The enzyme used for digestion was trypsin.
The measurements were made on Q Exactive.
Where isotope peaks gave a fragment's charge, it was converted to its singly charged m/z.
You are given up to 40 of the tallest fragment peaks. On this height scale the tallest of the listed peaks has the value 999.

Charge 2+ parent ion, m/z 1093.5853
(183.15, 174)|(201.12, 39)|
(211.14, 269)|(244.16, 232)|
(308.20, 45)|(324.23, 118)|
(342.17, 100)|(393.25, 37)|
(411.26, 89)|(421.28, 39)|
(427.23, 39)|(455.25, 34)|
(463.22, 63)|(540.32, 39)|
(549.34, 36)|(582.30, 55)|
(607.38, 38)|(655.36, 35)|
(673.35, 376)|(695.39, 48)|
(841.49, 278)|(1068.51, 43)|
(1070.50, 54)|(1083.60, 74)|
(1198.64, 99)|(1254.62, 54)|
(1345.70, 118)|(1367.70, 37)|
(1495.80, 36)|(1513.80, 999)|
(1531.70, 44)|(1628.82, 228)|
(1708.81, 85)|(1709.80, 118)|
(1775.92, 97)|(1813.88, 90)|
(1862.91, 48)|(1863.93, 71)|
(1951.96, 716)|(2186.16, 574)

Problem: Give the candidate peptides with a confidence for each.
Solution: {"PLLSFDPAFDELPHYALLK": 0.99}

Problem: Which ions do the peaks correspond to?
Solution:
m/z 1513.80: y13
m/z 2186.16: prec
m/z 673.35: b6
m/z 841.49: y7
m/z 211.14: b2
m/z 1628.82: y14
m/z 183.15: a2
m/z 324.23: b3
m/z 1345.70: y11
m/z 1198.64: y10
m/z 1813.88: b16
m/z 411.26: b4
m/z 463.22: int LSFD
m/z 582.30: int PHYAL
m/z 1862.91: y16
m/z 695.39: int PHYALL
m/z 201.12: int LS
m/z 540.32: b5-H2O
m/z 607.38: y5
m/z 393.25: b4-H2O
m/z 1495.80: y13-H2O

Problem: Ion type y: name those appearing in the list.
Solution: y5, y7, y10, y11, y13, y14 and y16.